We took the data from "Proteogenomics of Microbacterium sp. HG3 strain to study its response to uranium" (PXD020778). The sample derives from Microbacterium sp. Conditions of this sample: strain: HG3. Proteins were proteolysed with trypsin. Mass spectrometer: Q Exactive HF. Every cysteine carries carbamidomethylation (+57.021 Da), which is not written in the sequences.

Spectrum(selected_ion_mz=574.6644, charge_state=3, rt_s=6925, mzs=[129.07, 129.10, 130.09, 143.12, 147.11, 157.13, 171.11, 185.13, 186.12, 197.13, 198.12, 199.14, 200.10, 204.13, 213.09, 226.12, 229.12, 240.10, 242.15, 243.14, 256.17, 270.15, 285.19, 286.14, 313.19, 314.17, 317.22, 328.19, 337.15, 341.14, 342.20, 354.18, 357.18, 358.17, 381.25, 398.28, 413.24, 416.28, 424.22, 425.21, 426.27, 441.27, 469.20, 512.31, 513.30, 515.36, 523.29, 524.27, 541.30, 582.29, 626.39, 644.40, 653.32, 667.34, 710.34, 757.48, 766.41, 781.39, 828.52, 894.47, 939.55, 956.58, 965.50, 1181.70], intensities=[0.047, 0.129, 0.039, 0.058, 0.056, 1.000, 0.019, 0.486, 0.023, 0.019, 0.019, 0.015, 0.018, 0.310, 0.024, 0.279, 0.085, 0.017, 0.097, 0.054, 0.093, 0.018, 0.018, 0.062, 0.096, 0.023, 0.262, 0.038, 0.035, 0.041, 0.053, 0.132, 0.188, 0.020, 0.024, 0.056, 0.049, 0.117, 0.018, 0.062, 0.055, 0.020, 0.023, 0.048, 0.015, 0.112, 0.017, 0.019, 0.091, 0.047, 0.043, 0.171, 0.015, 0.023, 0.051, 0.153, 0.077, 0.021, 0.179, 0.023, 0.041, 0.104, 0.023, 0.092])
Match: ALAGLDPQQALEVVLGK - secure
PTMs: none
Intensity explained: 94%
Bonds covered: 14 of 16
Neutral mass: 1720.971 Da
Order taken from the database: A1-L2, P7-Q8
Fragment matches: {"129.07": "int AG", "129.10": "y1-18", "130.09": "y1-17", "143.12": "int GL-28", "147.11": "y1", "157.13": "a2", "171.11": "int GL", "185.13": "b2", "186.12": "y2-18", "198.12": "int PQ-28", "199.14": "int VV", "200.10": "int QA", "204.13": "y2", "213.09": "int DP", "226.12": "int PQ", "229.12": "int LD", "242.15": "int LAG", "243.14": "int LE", "256.17": "b3", "285.19": "a4", "286.14": "int GLD", "313.19": "b4", "314.17": "int ALE", "317.22": "y3", "328.19": "int EVV", "341.14": "int DPQ", "342.20": "int LEV", "354.18": "int PQQ", "357.18": "int AGLD", "398.28": "y4-18", "413.24": "int ALEV", "416.28": "y4", "425.21": "int PQQA", "426.27": "b5", "441.27": "int LEVV", "469.20": "int DPQQ", "513.30": "a6", "515.36": "y5", "523.29": "b6-18", "541.30": "b6", "626.39": "y6-18", "644.40": "y6", "667.34": "int PQQALE", "757.48": "y7", "766.41": "b8", "828.52": "y8", "894.47": "b9", "939.55": "y9-17", "956.58": "y9", "965.50": "b10", "1181.70": "y11"}